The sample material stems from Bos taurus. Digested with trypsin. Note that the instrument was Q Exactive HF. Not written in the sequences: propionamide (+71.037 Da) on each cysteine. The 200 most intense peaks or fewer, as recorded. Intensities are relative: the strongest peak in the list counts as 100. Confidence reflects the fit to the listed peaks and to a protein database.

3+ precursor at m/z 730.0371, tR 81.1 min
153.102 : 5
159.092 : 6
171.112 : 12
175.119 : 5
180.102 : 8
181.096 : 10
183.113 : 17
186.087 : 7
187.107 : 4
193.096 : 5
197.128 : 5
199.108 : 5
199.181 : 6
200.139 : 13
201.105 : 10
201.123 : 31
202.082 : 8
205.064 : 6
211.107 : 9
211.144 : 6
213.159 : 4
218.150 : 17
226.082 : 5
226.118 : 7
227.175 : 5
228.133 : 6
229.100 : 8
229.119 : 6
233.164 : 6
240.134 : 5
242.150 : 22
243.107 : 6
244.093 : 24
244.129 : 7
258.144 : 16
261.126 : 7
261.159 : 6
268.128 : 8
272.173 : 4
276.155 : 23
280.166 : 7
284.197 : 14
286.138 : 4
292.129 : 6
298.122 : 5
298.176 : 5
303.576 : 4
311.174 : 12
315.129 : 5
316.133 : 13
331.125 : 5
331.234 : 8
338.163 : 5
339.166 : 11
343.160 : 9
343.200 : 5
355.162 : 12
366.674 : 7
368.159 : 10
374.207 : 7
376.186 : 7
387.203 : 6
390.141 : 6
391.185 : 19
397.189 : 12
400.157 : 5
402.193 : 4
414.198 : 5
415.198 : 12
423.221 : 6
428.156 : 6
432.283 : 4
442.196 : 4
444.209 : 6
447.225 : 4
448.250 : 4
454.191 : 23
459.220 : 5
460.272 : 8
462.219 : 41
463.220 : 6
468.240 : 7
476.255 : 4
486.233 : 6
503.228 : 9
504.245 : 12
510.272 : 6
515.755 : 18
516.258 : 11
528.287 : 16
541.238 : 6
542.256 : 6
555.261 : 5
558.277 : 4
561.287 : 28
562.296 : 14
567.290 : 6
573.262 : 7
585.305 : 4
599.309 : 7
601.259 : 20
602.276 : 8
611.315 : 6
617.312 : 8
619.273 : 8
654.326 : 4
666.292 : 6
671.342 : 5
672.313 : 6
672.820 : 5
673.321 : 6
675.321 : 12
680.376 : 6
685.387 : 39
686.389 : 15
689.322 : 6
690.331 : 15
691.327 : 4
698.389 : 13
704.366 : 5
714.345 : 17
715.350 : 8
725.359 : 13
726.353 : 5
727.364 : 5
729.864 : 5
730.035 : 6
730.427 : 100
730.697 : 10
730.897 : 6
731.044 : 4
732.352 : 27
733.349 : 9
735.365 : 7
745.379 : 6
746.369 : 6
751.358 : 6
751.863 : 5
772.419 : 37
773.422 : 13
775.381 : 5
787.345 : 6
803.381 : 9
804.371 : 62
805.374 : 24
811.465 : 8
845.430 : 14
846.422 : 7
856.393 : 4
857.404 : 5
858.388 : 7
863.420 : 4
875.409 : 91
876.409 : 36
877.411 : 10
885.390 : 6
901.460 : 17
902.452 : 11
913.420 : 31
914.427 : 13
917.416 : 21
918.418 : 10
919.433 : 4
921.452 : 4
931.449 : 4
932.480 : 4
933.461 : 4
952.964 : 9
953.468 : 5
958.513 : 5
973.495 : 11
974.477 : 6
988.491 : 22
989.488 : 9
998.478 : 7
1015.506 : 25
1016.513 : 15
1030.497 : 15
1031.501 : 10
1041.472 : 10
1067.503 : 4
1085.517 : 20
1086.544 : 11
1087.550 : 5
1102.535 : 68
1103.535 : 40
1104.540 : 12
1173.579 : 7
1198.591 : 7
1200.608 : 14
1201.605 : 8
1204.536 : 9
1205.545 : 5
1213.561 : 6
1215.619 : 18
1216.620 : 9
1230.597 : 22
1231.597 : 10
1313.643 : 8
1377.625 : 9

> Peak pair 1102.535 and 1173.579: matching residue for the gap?
Gap 71.044: alanine (A), residue mass 71.037.

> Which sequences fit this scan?
1. LGIPMSVLM[Oxidation]GANIANEVADEK [near certain]

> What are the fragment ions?
  153.102 b2-H2O
  171.112 b2
  243.107 GAN internal
  258.144 y2-H2O
  276.155 y2
  284.197 b3
  298.122 PMS-H2O internal
  315.129 ANE internal
  316.133 PMS internal
  343.160 NEV internal
  390.141 M[Oxidation]GAN internal
  391.185 y3
  414.198 ANEV internal
  415.198 PMSV internal
  444.209 y4-H2O
  447.225 SVLM[Oxidation] internal
  462.219 y4
  463.220 y4 13C
  486.233 y9-NH3++
  528.287 PMSVL internal
  561.287 y5
  672.313 y6-H2O
  675.321 PMSVLM[Oxidation] internal
  680.376 b7-H2O
  689.322 y13++
  690.331 y6
  698.389 b7
  730.035 parent+++
  787.345 y7-NH3
  804.371 y7
  805.374 y7 13C
  811.465 b8
  857.404 y8-H2O
  858.388 y8-NH3
  875.409 y8
  876.409 y8 13C
  877.411 y8 13C2
  952.964 y18++
  953.468 y18++ 13C
  958.513 b9
  988.491 y9
  989.488 y9 13C
  1085.517 y10-NH3
  1102.535 y10
  1103.535 y10 13C
  1104.540 y10 13C2
  1173.579 y11
  1200.608 b12
  1201.605 b12 13C
  1213.561 y12-NH3
  1230.597 y12
  1231.597 y12 13C
  1377.625 y13
Likely also present: EVGADFILQISNESPQEIAK [z=3] - y2 218.150, b2 229.119, b3 286.138, y3 331.234, b6 619.273, y6 685.387, b7 732.352, y7 772.419, y8 901.460, b9 973.495, y9 1015.506, y11 1215.619